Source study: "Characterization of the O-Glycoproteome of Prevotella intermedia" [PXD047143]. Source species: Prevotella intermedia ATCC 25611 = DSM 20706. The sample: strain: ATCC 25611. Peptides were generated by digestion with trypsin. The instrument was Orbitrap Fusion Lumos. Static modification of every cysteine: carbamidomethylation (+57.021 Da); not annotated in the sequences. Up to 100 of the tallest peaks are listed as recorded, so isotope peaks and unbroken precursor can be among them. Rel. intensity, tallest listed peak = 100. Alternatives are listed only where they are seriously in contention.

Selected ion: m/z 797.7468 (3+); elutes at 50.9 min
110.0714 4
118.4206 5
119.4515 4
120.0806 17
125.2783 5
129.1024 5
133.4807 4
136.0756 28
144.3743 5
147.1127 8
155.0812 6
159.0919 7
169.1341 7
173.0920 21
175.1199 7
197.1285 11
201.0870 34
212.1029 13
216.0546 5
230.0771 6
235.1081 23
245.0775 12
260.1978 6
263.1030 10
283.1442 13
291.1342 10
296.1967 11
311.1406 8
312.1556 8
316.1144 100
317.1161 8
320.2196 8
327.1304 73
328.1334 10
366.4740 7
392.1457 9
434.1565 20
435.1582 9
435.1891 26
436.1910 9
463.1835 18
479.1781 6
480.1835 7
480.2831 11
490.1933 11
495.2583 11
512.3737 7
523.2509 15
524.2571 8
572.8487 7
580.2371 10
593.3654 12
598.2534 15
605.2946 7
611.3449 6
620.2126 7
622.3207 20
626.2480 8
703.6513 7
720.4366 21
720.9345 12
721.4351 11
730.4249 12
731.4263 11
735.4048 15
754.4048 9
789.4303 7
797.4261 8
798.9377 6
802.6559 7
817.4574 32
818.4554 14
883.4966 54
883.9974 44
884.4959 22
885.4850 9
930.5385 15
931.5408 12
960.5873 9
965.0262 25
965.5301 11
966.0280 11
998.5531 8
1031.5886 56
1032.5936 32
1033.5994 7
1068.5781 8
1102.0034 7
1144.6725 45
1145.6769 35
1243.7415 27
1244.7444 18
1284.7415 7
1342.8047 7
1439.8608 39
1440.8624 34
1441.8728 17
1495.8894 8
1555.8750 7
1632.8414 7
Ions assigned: 147.1127 = y(1) | 260.1978 = y(2) | 480.2831 = y(4) | 593.3654 = y(5) | 730.4249 = y(6) | 817.4574 = y(7) | 930.5385 = y(8) | 1031.5886 = y(9) | 1144.6725 = y(10) | 1243.7415 = y(11) | 1342.8047 = y(12) | 1439.8608 = y(13) | 720.4366 = y(13)^2 | 883.4966 = y(16)^2 | 965.0262 = y(17)^2 | 201.0870 = b(2) | 316.1144 = b(3) | 463.1835 = b(4) | 626.2480 = b(5) | 129.1024 = y(1)-H2O | 173.0920 = a(2) | 435.1891 = a(4) | 598.2534 = a(5) | 169.1341 = internal PV-CO | 197.1285 = internal PV | 212.1029 = internal PN | 230.0771 = internal ND | 235.1081 = internal DF-CO | 245.0775 = internal ED | 263.1030 = internal DF | 283.1442 = internal FY-CO | 296.1967 = internal PVV | 311.1406 = internal FY | 312.1556 = internal DPV | 327.1304 = internal PND | 392.1457 = internal EDF | 490.1933 = internal YPND | 523.2509 = internal PNDPV | 622.3207 = internal PNDPVV | 110.0714 = Imm-H | 120.0806 = Imm-F | 136.0756 = Imm-Y | 317.1161 = b(3) isotope | 328.1334 = internal PND isotope | 436.1910 = a(4) isotope | 524.2571 = internal PNDPV isotope | 720.9345 = y(13)^2 isotope | 721.4351 = y(13)^2 2nd isotope | 731.4263 = y(6) isotope | 818.4554 = y(7) isotope | 883.9974 = y(16)^2 isotope | 884.4959 = y(16)^2 2nd isotope | 931.5408 = y(8) isotope | 965.5301 = y(17)^2 isotope | 966.0280 = y(17)^2 2nd isotope | 1032.5936 = y(9) isotope | 1033.5994 = y(9) 2nd isotope | 1145.6769 = y(10) isotope | 1244.7444 = y(11) isotope | 1440.8624 = y(13) isotope | 1441.8728 = y(13) 2nd isotope
Suggested sequence: AEDFYPNDPVVITISHLGYIK (99%)
Mods: none; Elemental formula: C112H167N25O33; Calculated monoisotopic mass: 2390.2158 Da; Precursor error: +1.2 ppm; Share of listed intensity explained: 80%; Backbone bonds with an ion: 16 of 20; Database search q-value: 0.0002; Neutral mass: 2390.219 Da; Cleavage: one end was not made by the enzyme; Order taken from the database: A1-E2, P6-D8, G18-Y19